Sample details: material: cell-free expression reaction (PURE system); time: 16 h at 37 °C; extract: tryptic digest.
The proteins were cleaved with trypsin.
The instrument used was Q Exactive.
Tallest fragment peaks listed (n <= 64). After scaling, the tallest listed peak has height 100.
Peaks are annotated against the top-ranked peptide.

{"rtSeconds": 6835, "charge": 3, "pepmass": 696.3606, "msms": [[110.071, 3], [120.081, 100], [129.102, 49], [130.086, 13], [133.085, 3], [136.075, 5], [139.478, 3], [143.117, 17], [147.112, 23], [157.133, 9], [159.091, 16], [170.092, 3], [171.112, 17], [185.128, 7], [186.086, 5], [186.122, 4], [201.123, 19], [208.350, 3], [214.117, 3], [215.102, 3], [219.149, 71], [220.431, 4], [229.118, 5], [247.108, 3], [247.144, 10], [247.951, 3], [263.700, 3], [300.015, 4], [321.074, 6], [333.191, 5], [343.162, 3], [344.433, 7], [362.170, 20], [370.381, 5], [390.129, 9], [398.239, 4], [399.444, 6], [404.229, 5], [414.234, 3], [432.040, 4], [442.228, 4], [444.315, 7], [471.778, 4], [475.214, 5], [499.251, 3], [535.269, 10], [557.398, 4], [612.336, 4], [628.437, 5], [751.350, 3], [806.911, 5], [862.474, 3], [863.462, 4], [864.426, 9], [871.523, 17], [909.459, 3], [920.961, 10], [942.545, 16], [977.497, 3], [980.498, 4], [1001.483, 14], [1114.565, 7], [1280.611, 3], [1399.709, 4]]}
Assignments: 147.11 is y1 +K; 333.19 is y2 +W; 404.23 is y3 +A; 535.27 is y4 +M; 751.35 is y6 +TD; 864.43 is y7 +I; 1001.48 is y8 +H; 1114.57 is y9 +L; 1399.71 is y12 +DGL; 806.91 is y15²⁺ +GGV; 863.46 is y16²⁺ +L; 920.96 is y17²⁺ +D; 247.14 is b2 +FV; 362.17 is b3 +D; 612.34 is b12²⁺; 129.10 is y1-H2O; 130.09 is y1-NH3; 219.15 is a2; 143.12 is internal-LG-CO; 171.11 is internal-LG; 201.12 is internal-DL-CO; 214.12 is internal-GGV; 215.10 is internal-VD; 229.12 is internal-DL; 343.16 is internal-DLGG; 110.07 is immonium H; 120.08 is immonium F; 159.09 is immonium W
Plausible peptides:
1) FVDLGGVDGLLHITDMAWK - 0.99
Modifications: none
Explained intensity: 71%
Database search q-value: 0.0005